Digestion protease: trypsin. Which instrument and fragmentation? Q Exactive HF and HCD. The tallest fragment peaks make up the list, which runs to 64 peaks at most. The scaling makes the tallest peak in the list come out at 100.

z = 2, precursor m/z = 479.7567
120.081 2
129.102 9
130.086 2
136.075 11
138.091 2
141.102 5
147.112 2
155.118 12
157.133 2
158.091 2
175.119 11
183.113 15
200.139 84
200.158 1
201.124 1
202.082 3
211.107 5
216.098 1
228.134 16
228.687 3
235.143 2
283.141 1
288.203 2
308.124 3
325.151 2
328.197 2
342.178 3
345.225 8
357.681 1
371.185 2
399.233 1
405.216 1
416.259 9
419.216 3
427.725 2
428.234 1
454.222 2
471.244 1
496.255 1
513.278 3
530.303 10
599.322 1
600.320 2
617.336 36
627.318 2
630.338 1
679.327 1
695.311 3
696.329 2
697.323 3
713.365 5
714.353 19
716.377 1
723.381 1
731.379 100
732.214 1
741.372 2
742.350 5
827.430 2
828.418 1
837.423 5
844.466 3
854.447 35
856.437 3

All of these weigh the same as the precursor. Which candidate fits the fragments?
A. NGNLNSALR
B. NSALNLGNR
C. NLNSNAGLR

Option C. b and y ion matches: 3 for A, 3 for B and 10 for C.

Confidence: very high
Peak annotations: [(158.09, "y1-17"), (175.12, "y1"), (200.14, "a2"), (202.08, "internal NS"), (211.11, "b2-17"), (228.13, "b2"), (288.20, "y2"), (325.15, "b3-17"), (328.20, "y3-17"), (342.18, "b3"), (345.23, "y3"), (357.68, "y7-17(2+)"), (399.23, "y4-17"), (416.26, "y4"), (471.24, "parent-17(2+)"), (513.28, "y5-17"), (530.30, "y5"), (599.32, "y6-18"), (617.34, "y6"), (713.37, "y7-18"), (714.35, "y7-17"), (731.38, "y7"), (827.43, "y8-17"), (844.47, "y8")]